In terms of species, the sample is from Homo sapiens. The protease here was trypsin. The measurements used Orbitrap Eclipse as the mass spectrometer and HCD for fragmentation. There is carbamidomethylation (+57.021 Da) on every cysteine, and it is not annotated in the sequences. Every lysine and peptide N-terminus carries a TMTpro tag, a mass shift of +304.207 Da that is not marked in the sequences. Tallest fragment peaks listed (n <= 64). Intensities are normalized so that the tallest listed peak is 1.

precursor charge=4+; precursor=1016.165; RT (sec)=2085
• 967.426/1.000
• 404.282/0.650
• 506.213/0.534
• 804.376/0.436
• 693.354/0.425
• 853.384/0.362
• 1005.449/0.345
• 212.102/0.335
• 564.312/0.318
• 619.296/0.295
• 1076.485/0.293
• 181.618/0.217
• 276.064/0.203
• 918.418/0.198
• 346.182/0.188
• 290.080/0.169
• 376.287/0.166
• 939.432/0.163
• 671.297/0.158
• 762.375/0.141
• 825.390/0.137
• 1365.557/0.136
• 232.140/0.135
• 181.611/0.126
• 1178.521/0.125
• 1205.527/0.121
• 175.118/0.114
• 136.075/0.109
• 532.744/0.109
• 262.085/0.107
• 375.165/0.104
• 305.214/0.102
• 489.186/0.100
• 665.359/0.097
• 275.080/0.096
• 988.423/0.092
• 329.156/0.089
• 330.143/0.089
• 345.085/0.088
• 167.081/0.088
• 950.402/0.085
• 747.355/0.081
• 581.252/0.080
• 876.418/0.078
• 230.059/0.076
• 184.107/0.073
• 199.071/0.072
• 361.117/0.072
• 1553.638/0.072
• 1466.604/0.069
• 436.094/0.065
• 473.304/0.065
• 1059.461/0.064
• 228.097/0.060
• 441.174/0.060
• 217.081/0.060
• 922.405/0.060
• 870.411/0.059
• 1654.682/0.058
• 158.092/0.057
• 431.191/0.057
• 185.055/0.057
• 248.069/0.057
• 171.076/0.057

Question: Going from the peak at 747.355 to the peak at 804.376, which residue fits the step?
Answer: The gap amounts to 57.021; the matching residue is glycine (G) at residue mass 57.021.

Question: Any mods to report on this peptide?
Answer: No modifications to list.

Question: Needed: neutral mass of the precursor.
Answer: It is 4060.631 Da, since (m/z − 1.00728) × 4 gives that value.

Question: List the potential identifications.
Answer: VCECNPNYTGSACDCSLDTSTCEASNGQICNGR
Posterior probability: 0.99
Alternatives: -

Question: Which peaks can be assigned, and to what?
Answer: 136.075: imm. Y, 158.092: y1-NH3, 175.118: y1, 184.107: int(NP-CO), 199.071: int(DT-H2O), 212.102: int(NP), 217.081: int(DT), 230.059: int(CS-H2O), 232.140: y2, 248.069: int(CS), 262.085: int(TC), 275.080: int(CN), 276.064: int(CD), 290.080: int(CE), 305.214: whole tag, 329.156: y3-NH3, 346.182: y3, 361.117: int(CEA), 375.165: int(PNY), 376.287: a1, 404.282: b1, 436.094: int(CDC), 489.186: y4-NH3, 506.213: y4, 564.312: b2, 619.296: y5, 665.359: a3, 693.354: b3, 747.355: y6, 804.376: y7, 825.390: a4, 853.384: b4, 918.418: y8, 939.432: a5, 950.402: b5-NH3, 967.426: b5, 988.423: y9-NH3, 1005.449: y9, 1059.461: y10-NH3, 1076.485: y10, 1178.521: b7, 1205.527: y11, 1365.557: y12, 1466.604: y13, 1553.638: y14, 1654.682: y15

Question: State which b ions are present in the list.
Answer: b1, b2, b3, b4, b5 and b7.

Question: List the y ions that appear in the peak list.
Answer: y1, y2, y3, y4, y5, y6, y7, y8, y9, y10, y11, y12, y13, y14 and y15.